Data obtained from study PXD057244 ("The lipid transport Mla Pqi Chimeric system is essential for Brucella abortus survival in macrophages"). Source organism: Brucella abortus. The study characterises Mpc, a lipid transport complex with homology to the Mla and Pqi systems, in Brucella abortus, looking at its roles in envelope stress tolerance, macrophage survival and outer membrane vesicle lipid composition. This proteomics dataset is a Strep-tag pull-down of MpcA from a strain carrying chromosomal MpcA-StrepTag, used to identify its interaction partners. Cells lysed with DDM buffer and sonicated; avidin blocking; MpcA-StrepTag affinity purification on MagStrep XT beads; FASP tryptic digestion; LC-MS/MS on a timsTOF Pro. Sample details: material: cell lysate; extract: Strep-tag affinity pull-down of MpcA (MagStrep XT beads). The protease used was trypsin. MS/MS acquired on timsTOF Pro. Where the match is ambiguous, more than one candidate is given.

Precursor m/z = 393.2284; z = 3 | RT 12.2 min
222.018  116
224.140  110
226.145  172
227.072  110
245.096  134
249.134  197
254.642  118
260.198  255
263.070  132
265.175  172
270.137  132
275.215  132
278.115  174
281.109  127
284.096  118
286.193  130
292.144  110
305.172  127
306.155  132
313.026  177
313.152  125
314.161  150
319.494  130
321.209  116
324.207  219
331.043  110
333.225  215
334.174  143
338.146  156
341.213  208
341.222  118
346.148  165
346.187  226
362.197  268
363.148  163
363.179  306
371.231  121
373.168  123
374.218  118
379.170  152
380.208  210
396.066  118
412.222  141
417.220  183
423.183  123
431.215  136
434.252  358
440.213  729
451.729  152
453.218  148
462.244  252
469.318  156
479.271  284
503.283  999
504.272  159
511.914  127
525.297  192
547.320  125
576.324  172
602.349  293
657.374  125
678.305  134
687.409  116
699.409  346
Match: KHNVPVDQLK (prob. 99%)
Modifications: none
Calculated monoisotopic mass: 1176.6615 Da
Precursor mass error: +1.6 ppm
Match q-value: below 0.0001
Protein: Peptidase, M23/M37 family (BruAb1_0900, Q57DL9)
Location: 212-221
Observed mass: 1176.663 Da
Residues whose order the peaks leave open: H2-N3, D7-Q8, L9-K10
Fragment ions:
mz,ion
260.20,y2 +LK
503.28,y4 +DQ
602.35,y5 +V
699.41,y6 +P
525.30,y9 2+ +HNV
380.21,b3 +KHN
479.27,b4 +V
576.32,b5 +P
371.23,y3-NH3
249.13,b2-NH3
362.20,b3-H2O
363.18,b3-NH3
462.24,b4-NH3
657.37,b6-H2O
440.21,PVDQ internal